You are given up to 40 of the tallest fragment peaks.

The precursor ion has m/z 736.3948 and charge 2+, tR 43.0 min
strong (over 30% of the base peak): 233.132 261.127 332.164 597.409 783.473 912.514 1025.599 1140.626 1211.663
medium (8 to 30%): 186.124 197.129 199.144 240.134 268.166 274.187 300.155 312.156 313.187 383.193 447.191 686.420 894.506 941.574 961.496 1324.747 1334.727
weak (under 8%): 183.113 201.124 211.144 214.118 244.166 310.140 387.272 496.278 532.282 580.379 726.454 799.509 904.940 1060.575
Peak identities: 274.187 [y2 +VR]; 387.272 [y3 +I]; 597.409 [y5 +PL]; 726.454 [y6 +E]; 783.473 [y7 +G]; 912.514 [y8 +E]; 1025.599 [y9 +L]; 1140.626 [y10 +D]; 1211.663 [y11 +A]; 1324.747 [y12 +L]; 261.127 [b2 +M(ox)L]; 332.164 [b3 +A]; 447.191 [b4 +D]; 580.379 [y5-NH3]; 894.506 [y8-H2O]; 197.129 [b2-CH4SO]; 268.166 [b3-CH4SO]; 383.193 [b4-CH4SO]; 496.278 [b5-CH4SO]; 233.132 [a2]; 211.144 [PL internal]; 300.155 [LAD internal]
Rank 1: M(ox)LADLEGEPLIVR (very strong)
Modified residues: oxidation on M1
Calculated monoisotopic mass: 1470.7752 Da
Precursor error: -0.1 ppm
Bonds covered: 10 of 12
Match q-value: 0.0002
Protein: 3-deoxy-manno-octulosonate cytidylyltransferase (kdsB, Q8KBF7)
Position in protein: 20-32
Organism: Chlorobaculum tepidum
Precursor neutral mass: 1470.775 Da
Residues the ladder does not order: P9-L10, V12-R13

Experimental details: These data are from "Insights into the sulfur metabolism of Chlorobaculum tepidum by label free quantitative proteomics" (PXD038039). The biological source of the sample is Chlorobaculum tepidum TLS. Protease used: trypsin. Fragment ions were generated by HCD.